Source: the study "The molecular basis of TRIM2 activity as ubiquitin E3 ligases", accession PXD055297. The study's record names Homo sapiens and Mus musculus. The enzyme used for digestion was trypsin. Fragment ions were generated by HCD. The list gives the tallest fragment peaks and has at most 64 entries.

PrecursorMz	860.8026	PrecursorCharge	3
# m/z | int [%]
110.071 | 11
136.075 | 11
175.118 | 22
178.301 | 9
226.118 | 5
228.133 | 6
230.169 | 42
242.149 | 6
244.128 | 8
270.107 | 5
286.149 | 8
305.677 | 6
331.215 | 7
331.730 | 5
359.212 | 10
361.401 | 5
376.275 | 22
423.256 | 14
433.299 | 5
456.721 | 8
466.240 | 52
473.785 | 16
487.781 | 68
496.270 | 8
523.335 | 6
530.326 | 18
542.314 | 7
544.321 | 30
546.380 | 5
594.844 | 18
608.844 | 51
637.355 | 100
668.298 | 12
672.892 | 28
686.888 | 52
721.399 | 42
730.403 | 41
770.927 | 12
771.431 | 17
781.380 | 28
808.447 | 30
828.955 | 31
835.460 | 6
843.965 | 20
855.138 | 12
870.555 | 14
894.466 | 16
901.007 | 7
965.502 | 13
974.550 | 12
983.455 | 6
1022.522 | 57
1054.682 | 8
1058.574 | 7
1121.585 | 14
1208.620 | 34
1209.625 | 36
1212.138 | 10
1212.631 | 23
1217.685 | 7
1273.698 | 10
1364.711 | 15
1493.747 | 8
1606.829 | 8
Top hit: [+229.1629]-EK[+229.1629]EEIEGVSVGAILSDYQR - 99%
Modifications: a TMT 6/10/11-plex tag on the N-terminus and a TMT 6/10/11-plex tag on K2
Elemental formula: C107[13C]8H188N26[15N]2O38
Error: +0.4 ppm
Bond coverage: 15 of 18
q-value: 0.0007
Taxon: Mus musculus
Observed mass: 2579.386 Da
Order not fixed by the main ion series: K2-E3, S15-D16, Y17-Q18
Interpreted peaks: 136.075 -> imm Y, 175.118 -> y1, 226.118 -> internal GVS-H2O, 228.133 -> internal VGA, 230.169 -> tag ion, 242.149 -> internal GAI, 244.128 -> internal GVS, 286.149 -> y2-NH3, 331.215 -> a1, 359.212 -> b1, 423.256 -> b3(2+), 466.240 -> y3, 487.781 -> b4(2+), 544.321 -> b5(2+), 608.844 -> b6(2+), 637.355 -> b7(2+), 668.298 -> y5, 686.888 -> b8(2+), 721.399 -> b9-H2O(2+), 730.403 -> b9(2+), 770.927 -> b10-H2O(2+), 771.431 -> b10-NH3(2+), 781.380 -> y6, 808.447 -> b11(2+), 835.460 -> b12-NH3(2+), 843.965 -> b12(2+), 894.466 -> y7, 965.502 -> y8, 974.550 -> b4, 1022.522 -> y9, 1121.585 -> y10, 1208.620 -> y11, 1209.625 -> y11 M+1, 1273.698 -> b7, 1364.711 -> y13, 1493.747 -> y14, 1606.829 -> y15